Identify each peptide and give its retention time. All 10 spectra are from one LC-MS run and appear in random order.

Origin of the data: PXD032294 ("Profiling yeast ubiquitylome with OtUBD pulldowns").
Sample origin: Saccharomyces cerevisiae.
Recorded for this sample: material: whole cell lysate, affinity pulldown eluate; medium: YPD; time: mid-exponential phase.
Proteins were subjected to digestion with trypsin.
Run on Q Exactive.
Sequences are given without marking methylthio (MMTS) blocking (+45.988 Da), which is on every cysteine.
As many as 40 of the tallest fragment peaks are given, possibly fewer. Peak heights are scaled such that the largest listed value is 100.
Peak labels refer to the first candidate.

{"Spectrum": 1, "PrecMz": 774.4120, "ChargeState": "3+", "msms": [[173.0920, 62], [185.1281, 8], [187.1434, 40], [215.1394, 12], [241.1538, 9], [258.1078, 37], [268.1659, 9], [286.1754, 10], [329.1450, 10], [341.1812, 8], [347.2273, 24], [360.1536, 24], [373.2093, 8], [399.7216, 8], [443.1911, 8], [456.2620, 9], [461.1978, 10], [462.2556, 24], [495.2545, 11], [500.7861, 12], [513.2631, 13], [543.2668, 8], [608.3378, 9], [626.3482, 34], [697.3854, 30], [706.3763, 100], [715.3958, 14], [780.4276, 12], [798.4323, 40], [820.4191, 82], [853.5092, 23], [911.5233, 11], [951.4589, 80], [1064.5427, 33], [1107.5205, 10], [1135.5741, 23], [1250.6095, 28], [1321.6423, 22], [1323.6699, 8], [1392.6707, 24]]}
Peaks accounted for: 706.3763 is y6 | 820.4191 is y7 | 951.4589 is y8 | 173.0920 is b2 | 798.4323 is b9-H2O | 187.1434 is int(TI-CO) | 258.1078 is int(AAD) | 626.3482 is b7-H2O | 1064.5427 is y9 | 697.3854 is b8-H2O | 1250.6095 is y11 | 360.1536 is int(PFD) | 1392.6707 is y13 | 347.2273 is y3 | 462.2556 is y4 | 1135.5741 is y10 | 1321.6423 is y12 | 715.3958 is b8 | 513.2631 is b6-H2O | 215.1394 is int(TI) | 911.5233 is b10-H2O | 329.1450 is int(AADA) | 286.1754 is b3 | 268.1659 is b3-H2O | 185.1281 is int(AL) | 373.2093 is b4
Peptide: TALSGTIATIAADALMNPFDTVK
Posterior probability: 0.90
Could also be: nothing close
RT (min): 169.8

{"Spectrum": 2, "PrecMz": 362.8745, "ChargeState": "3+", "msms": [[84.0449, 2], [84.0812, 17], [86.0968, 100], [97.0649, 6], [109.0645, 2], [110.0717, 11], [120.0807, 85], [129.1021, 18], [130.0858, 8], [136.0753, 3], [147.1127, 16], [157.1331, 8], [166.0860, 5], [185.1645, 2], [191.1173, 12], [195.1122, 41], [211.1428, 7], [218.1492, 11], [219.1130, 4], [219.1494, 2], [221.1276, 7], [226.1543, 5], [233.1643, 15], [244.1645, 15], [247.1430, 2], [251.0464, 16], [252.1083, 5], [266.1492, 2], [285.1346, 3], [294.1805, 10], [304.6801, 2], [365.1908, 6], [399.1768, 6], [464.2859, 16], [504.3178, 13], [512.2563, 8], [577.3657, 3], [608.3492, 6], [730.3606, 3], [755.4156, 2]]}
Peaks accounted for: 86.0968 is Imm-L/I | 120.0807 is Imm-F | 129.1021 is y1-H2O | 84.0812 is Imm-K-NH3 | 147.1127 is y1 | 244.1645 is y2 | 191.1173 is int(AF-CO) | 110.0717 is Imm-H | 130.0858 is y1-NH3 | 512.2563 is int(FHNI) | 157.1331 is a2 | 211.1428 is int(IP) | 399.1768 is int(FHN) | 608.3492 is y5 | 365.1908 is int(HNI) | 252.1083 is int(HN) | 226.1543 is y2-H2O | 219.1130 is int(AF) | 730.3606 is b6 | 285.1346 is int(FH) | 304.6801 is y5++ | 755.4156 is y6
Peptide: LAFFHNIPK
Posterior probability: 0.99
Could also be: nothing close
RT (min): 100.6

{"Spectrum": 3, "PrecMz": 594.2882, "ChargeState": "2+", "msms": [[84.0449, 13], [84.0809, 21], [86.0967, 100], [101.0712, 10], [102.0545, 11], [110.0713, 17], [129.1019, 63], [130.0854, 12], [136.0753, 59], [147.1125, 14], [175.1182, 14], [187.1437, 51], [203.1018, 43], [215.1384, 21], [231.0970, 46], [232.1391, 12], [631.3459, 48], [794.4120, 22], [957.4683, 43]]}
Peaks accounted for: 86.0967 is Imm-L/I | 136.0753 is Imm-Y | 631.3459 is y5 | 231.0970 is b2 | 203.1018 is a2 | 957.4683 is y7 | 794.4120 is y6 | 175.1182 is y1 | 84.0449 is Imm-E-H2O | 102.0545 is Imm-E | 101.0712 is Imm-Q
Peptide: TEYYSQLQR
Posterior probability: 0.99
Could also be: nothing close
RT (min): 60.4

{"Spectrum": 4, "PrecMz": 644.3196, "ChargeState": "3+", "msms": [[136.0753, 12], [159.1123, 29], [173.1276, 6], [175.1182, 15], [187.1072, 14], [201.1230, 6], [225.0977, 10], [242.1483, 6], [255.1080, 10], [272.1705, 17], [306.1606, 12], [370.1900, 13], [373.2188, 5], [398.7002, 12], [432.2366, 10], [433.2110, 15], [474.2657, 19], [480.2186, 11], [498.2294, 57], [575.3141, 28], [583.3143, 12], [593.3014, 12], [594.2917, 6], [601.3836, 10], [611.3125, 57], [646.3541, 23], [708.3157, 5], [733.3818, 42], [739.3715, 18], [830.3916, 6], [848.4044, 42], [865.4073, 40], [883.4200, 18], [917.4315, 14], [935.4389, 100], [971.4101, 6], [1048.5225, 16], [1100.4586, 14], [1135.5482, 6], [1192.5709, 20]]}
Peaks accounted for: 935.4389 is y9 | 611.3125 is b6 | 498.2294 is b5 | 848.4044 is y8 | 733.3818 is y7 | 865.4073 is b9-H2O | 575.3141 is y5 | 646.3541 is y6 | 1192.5709 is y12 | 474.2657 is y4 | 739.3715 is b7 | 883.4200 is b9 | 272.1705 is y2 | 1048.5225 is y10 | 175.1182 is y1 | 433.2110 is b9-H2O++ | 917.4315 is y9-H2O | 370.1900 is b7++ | 583.3143 is a6 | 306.1606 is b6++ | 398.7002 is b8++ | 593.3014 is b6-H2O | 480.2186 is b5-H2O | 225.0977 is b2 | 201.1230 is int(SI) | 173.1276 is int(SI-CO) | 242.1483 is int(IQ) | 1135.5482 is y11 | 830.3916 is b17++ | 373.2188 is y3
Peptide: HSTTAIQGSISDSATTTPR
Posterior probability: 0.99
Could also be: nothing close
RT (min): 59.1

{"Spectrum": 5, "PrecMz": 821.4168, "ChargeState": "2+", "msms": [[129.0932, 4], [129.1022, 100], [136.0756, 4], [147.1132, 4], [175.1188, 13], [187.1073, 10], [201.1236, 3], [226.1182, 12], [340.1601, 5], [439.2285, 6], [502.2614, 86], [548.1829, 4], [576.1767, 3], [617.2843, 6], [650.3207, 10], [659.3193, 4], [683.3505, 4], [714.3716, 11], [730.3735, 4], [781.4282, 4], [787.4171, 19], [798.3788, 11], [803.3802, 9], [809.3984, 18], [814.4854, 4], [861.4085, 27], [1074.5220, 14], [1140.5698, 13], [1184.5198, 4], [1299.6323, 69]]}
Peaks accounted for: 502.2614 is y4 | 1299.6323 is y11 | 861.4085 is y7 | 1074.5220 is y9 | 175.1188 is y1 | 1140.5698 is b10 | 226.1182 is int(PQ) | 714.3716 is y12++ | 650.3207 is y11++ | 187.1073 is a2 | 439.2285 is int(PQNV) | 617.2843 is y5 | 340.1601 is int(PQN) | 683.3505 is int(PQNVMI) | 730.3735 is y6
Peptide: DVKPQNVMIDPTER
Posterior probability: 0.99
Could also be: nothing close
RT (min): 78.8

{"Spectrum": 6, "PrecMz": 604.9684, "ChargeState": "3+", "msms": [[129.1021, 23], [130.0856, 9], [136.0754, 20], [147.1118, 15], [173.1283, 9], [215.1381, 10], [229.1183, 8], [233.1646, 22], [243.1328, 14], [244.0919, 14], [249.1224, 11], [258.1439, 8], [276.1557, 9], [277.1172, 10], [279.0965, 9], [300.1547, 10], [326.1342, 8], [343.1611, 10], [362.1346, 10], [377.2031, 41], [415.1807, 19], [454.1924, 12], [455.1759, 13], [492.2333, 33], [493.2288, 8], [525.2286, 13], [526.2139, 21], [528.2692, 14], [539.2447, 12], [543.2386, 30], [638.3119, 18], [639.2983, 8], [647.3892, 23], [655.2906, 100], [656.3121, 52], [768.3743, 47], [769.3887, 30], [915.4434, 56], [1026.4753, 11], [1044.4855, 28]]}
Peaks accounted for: 655.2906 is y5 | 915.4434 is y7 | 768.3743 is y6 | 377.2031 is y3 | 492.2333 is y4 | 543.2386 is b5 | 1044.4855 is y8 | 129.1021 is y1-H2O | 526.2139 is b5-NH3 | 136.0754 is Imm-Y | 415.1807 is int(DVEA) | 638.3119 is b6-H2O | 147.1118 is y1 | 243.1328 is int(IE) | 244.0919 is b2 | 455.1759 is b4-NH3 | 525.2286 is b5-H2O | 539.2447 is int(FIYD) | 454.1924 is b4-H2O | 249.1224 is int(EF-CO) | 1026.4753 is y8-H2O | 343.1611 is b3 | 277.1172 is int(EF) | 215.1381 is int(IE-CO) | 300.1547 is int(VEA) | 276.1557 is y2 | 279.0965 is int(YD) | 130.0856 is y1-NH3 | 326.1342 is b3-NH3 | 639.2983 is b6-NH3 | 229.1183 is int(VE) | 258.1439 is y2-H2O | 493.2288 is int(IYDT)
Peptide: QDVEALIEFIYDTEK
Posterior probability: 0.99
Could also be: nothing close
RT (min): 163.4

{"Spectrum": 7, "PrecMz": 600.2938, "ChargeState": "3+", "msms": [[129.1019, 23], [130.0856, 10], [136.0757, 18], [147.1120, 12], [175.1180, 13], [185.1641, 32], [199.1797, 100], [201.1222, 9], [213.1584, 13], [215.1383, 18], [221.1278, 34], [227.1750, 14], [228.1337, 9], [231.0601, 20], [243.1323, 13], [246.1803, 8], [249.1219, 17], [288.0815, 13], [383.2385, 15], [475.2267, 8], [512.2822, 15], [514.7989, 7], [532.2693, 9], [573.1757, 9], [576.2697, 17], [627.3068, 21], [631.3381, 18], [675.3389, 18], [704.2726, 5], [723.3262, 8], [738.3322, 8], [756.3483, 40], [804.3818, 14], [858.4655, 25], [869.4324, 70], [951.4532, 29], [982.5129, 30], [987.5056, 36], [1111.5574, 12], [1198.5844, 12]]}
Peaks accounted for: 199.1797 is a2 | 869.4324 is y7 | 756.3483 is y6 | 982.5129 is y8 | 129.1019 is y1-H2O | 627.3068 is y5 | 231.0601 is int(DD) | 215.1383 is int(EI-CO) | 512.2822 is y4 | 383.2385 is y3 | 227.1750 is b2 | 243.1323 is int(EI) | 288.0815 is int(DDG) | 1111.5574 is y9 | 1198.5844 is y10 | 147.1120 is y1 | 130.0856 is y1-NH3 | 246.1803 is y2 | 738.3322 is y6-H2O
Peptide: LIDDGSSEILEDEHVK
Posterior probability: 0.99
Could also be: nothing close
Probably co-isolated: TFFEVTGENR, charge 2, m/z 600.29; its peaks: 175.1180 is y1 | 249.1219 is b2 | 475.2267 is y4 | 576.2697 is y5 | 675.3389 is y6 | 804.3818 is y7 | 951.4532 is y8
RT (min): 89.7

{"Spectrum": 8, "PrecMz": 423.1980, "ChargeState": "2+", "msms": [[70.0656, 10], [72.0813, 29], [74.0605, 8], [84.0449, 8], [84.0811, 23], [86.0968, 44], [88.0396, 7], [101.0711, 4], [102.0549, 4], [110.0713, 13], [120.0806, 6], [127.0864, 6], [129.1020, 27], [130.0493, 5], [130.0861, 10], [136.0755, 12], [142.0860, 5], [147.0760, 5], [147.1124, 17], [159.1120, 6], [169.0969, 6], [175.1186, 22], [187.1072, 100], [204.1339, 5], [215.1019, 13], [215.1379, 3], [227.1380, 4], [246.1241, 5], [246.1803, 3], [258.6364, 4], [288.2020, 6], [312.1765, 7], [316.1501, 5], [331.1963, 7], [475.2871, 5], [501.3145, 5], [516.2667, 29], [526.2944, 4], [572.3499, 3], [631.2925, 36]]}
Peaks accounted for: 187.1072 is a2 | 631.2925 is y5 | 72.0813 is Imm-V | 516.2667 is y4 | 175.1186 is y1 | 215.1019 is b2 | 110.0713 is Imm-H | 88.0396 is a1 | 312.1765 is y2 | 120.0806 is Imm-F | 316.1501 is y5++ | 258.6364 is y4++
Peptide: DVDGFHR
Posterior probability: 0.90
Could also be: nothing close
RT (min): 37.9

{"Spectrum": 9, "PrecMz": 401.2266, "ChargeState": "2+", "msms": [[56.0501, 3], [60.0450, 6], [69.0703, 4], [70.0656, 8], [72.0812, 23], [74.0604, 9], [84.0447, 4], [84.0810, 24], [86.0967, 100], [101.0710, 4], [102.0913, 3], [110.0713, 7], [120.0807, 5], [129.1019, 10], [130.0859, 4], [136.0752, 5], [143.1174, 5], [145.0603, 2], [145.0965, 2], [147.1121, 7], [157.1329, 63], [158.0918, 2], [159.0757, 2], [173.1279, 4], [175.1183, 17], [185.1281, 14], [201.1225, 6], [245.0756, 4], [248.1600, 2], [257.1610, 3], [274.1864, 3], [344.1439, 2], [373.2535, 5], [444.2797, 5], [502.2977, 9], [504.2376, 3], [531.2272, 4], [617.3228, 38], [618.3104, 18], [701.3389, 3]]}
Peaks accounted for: 86.0967 is Imm-L/I | 157.1329 is a2 | 617.3228 is y5 | 72.0812 is Imm-V | 175.1183 is y1 | 185.1281 is b2 | 502.2977 is y4 | 373.2535 is y3 | 245.0756 is int(DE) | 84.0447 is Imm-E-H2O | 274.1864 is y2 | 257.1610 is y2-NH3 | 158.0918 is y1-NH3 | 344.1439 is int(DEV)
Peptide: AIDEVVR
Posterior probability: 0.99
Could also be: nothing close
RT (min): 50.2

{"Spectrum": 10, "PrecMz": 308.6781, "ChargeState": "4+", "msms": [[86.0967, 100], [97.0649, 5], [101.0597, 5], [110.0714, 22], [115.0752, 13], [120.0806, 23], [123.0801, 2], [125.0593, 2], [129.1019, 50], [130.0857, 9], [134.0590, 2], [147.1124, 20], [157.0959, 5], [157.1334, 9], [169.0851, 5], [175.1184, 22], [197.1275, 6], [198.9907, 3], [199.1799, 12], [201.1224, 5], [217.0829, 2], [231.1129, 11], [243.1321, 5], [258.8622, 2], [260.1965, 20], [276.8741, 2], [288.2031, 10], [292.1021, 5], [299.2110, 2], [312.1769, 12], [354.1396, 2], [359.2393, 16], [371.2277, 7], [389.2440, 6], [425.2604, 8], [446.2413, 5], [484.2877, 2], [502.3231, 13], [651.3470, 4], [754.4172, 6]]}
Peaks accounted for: 86.0967 is Imm-L/I | 129.1019 is a2 | 110.0714 is Imm-H | 175.1184 is y1 | 312.1769 is y2 | 425.2604 is y3 | 754.4172 is y6 | 243.1321 is int(EL) | 446.2413 is y7++ | 157.0959 is b2 | 217.0829 is int(SE) | 354.1396 is int(HSE)
Peptide: GVALHSELIHR
Posterior probability: 0.99
Could also be: nothing close
RT (min): 59.7